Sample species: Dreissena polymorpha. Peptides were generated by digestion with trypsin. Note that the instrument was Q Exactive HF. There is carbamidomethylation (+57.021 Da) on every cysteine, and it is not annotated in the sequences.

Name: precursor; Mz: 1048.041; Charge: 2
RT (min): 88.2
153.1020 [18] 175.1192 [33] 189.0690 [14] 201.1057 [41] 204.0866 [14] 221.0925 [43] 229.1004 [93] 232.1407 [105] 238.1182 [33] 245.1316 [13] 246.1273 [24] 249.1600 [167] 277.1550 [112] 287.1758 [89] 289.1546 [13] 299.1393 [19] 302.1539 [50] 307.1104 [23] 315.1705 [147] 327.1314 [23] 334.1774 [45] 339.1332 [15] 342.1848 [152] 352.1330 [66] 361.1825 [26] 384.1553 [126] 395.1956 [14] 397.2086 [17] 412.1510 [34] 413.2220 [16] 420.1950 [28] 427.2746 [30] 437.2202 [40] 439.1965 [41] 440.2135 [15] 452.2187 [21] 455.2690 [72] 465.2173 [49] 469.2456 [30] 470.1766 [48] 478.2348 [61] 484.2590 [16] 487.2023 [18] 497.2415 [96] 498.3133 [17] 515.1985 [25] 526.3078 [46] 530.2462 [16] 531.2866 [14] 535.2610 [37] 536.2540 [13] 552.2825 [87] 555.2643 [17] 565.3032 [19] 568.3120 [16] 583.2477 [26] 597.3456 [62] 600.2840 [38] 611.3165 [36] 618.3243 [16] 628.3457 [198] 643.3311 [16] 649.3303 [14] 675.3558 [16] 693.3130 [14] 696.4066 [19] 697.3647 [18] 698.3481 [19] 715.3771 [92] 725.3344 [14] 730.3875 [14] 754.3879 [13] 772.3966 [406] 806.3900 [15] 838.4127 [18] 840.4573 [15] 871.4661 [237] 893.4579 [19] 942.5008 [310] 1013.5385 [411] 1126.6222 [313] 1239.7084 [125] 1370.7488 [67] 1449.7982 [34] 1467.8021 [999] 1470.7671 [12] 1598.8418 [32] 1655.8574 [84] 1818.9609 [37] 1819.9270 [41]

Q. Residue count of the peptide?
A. Number of residues: 20.

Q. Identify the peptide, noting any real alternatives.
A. LYYGMPMSLAAVGLPGLEGR
Certainty: 95%

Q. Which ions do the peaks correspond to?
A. 175.12 y1, 232.14 y2, 249.16 a2, 277.16 b2, 352.13 internal YGM, 361.18 y3, 384.16 internal YYG, 397.21 internal PGLE, 469.25 a4, 497.24 b4, 515.20 internal YYGM, 531.29 y5, 611.32 y6-NH3, 628.35 y6, 725.33 b6, 1239.71 y13, 1370.75 y14, 1449.80 y15-H2O, 1467.80 y15, 1598.84 y16, 1655.86 y17